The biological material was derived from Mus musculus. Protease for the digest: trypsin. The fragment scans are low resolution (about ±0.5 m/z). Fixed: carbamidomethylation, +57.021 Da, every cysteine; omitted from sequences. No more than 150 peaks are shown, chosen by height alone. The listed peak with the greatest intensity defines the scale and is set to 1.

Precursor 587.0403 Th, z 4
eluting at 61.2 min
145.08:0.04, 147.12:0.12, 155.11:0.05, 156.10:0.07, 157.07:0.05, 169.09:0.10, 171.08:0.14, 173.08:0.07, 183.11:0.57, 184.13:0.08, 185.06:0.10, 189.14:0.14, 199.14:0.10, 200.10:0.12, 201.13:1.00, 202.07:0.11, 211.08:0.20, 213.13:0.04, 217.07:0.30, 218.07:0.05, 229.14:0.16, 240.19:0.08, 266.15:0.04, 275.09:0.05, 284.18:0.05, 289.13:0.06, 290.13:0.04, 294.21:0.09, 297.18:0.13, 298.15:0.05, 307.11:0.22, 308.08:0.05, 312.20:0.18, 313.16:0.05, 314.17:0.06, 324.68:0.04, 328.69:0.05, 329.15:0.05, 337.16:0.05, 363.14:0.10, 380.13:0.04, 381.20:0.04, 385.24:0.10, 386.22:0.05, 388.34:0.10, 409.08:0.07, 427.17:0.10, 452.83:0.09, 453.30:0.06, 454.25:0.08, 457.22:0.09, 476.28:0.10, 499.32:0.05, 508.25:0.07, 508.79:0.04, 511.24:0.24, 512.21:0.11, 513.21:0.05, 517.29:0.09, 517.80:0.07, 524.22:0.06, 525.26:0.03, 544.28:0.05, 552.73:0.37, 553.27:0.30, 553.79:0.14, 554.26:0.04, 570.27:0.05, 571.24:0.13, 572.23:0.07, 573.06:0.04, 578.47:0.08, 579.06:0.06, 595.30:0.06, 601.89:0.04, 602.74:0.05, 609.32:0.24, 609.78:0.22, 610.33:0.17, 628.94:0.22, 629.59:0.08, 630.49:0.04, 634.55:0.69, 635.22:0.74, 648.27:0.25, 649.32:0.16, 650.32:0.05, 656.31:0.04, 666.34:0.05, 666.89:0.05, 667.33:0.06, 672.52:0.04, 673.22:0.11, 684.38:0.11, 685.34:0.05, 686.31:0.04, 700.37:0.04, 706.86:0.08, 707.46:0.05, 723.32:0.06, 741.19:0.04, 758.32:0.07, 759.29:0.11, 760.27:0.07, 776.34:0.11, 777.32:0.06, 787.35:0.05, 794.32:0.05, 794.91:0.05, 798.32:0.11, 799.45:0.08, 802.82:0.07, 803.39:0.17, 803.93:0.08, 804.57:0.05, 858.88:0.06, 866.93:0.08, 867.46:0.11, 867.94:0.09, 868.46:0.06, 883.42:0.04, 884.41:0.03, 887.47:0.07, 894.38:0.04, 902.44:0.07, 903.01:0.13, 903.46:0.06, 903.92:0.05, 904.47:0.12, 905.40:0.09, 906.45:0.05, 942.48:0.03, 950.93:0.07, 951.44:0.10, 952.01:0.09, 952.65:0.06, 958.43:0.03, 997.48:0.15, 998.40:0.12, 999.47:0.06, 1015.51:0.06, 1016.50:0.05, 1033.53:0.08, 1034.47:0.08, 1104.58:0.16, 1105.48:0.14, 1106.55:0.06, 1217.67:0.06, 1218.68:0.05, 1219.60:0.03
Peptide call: EVTDPAKCNLLAEKQHGFCK - 99%
Calculated mass: 2344.1304 Da
Explained intensity: 36%
Bonds covered: 14 of 19
Protein match: Alpha-2-HS-glycoprotein (Ahsg, P29699)
Neutral mass: 2344.132 Da
Ions assigned:
ion	m/z
a2	201.13
y16^3	634.55
y9^2	552.73
y5	648.27
y10^2	609.32
y4	511.24
y2	307.11
b2-18	211.08
b3-18	312.20
b2	229.14
y9	1104.58
b9-18	997.48
y9 13C	1105.48
y1	147.12
y7	904.47
y6-17	759.29
y6	776.34
y4 13C	512.21
y16^2	951.44
b4-18	427.17
y8^2	517.29
y7^2	452.83
y8	1033.53
y3	454.25
y14^2	866.93
y15^2	902.44
y6-18	758.32
y2-18	289.13
y10	1217.67
y6 13C	777.32
b6-18	595.30
y10 13C	1218.68
b8-18	883.42